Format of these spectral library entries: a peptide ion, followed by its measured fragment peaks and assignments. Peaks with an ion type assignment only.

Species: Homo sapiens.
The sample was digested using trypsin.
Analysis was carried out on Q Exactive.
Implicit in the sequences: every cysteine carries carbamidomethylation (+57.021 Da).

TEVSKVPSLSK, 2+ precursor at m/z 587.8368
m/z:129.102 y:3 id:y(1)-H2O
m/z:147.113 y:2 id:y(1)
m/z:185.092 y:2 id:internal PS
m/z:203.103 y:13 id:a(2)
m/z:216.134 y:6 id:y(2)-H2O
m/z:231.098 y:26 id:b(2)
m/z:234.145 y:6 id:y(2)
m/z:280.165 y:2 id:internal PSL-H2O
m/z:298.174 y:2 id:internal PSL
m/z:315.203 y:4 id:internal VSK
m/z:330.166 y:5 id:b(3)
m/z:347.229 y:3 id:y(3)
m/z:385.208 y:4 id:internal PSLS
m/z:399.186 y:2 id:b(4)-H2O
m/z:414.271 y:5 id:internal VSKV
m/z:417.198 y:3 id:b(4)
m/z:434.262 y:4 id:y(4)
m/z:444.245 y:1 id:internal EVSK
m/z:513.304 y:12 id:y(5)-H2O
m/z:531.314 y:100 id:y(5)
m/z:545.294 y:4 id:b(5)
m/z:612.372 y:13 id:y(6)-H2O
m/z:616.368 y:2 id:a(6)
m/z:626.351 y:9 id:b(6)-H2O
m/z:630.382 y:37 id:y(6)
m/z:644.362 y:17 id:b(6)
m/z:740.464 y:2 id:y(7)-H2O
m/z:758.477 y:26 id:y(7)
m/z:827.491 y:10 id:y(8)-H2O
m/z:845.510 y:93 id:y(8)
m/z:913.531 y:2 id:a(9)
m/z:923.523 y:2 id:b(9)-H2O
m/z:926.569 y:1 id:y(9)-H2O
m/z:941.529 y:5 id:b(9)
m/z:944.577 y:68 id:y(9)
m/z:1055.611 y:5 id:y(10)-H2O
m/z:1073.622 y:8 id:y(10)
m/z:1174.668 y:18 id:precursor
Posterior probability: 99%